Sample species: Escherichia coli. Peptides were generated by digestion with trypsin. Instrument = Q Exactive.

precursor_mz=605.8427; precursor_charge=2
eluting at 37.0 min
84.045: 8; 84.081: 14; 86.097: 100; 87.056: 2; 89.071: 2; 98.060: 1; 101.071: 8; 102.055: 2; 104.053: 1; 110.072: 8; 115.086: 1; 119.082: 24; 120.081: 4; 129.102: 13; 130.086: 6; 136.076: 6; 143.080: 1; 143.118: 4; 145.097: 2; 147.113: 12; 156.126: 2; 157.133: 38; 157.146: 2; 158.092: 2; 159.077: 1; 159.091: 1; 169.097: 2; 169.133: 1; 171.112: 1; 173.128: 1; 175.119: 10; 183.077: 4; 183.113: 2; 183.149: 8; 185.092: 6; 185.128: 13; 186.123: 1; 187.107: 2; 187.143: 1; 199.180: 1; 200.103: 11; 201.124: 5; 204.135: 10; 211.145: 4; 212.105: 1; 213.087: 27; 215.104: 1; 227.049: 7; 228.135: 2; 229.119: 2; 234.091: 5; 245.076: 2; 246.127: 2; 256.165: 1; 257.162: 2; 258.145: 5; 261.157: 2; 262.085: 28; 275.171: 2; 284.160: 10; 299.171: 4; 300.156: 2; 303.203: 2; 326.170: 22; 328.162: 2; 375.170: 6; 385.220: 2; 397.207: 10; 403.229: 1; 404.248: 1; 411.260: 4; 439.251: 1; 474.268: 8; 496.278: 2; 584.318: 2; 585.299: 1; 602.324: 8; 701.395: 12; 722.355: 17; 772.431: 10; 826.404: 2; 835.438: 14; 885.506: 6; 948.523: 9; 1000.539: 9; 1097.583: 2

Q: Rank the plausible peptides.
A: LPDLAVQAQQK [0.99]

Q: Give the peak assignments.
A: y1 at 147.113 | y2 at 275.171 | y3 at 403.229 | y4 at 474.268 | y5 at 602.324 | y6 at 701.395 | y7 at 772.431 | y8 at 885.506 | y9 at 1000.539 | y10 at 1097.583 | b2 at 211.145 | b3 at 326.170 | b4 at 439.251 | y1-H2O at 129.102 | y1-NH3 at 130.086 | y2-H2O at 257.162 | y2-NH3 at 258.145 | y3-H2O at 385.220 | y5-NH3 at 585.299 | a2 at 183.149 | a4 at 411.260 | int(AVQ) at 299.171 | int(DLA) at 300.156 | int(QAQ) at 328.162 | int(PDLA) at 397.207 | int(PDLAV) at 496.278 | imm(Q-NH3) at 84.045 | imm(K-NH3) at 84.081 | imm(L/I) at 86.097 | imm(Q) at 101.071

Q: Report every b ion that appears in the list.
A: b2, b3 and b4.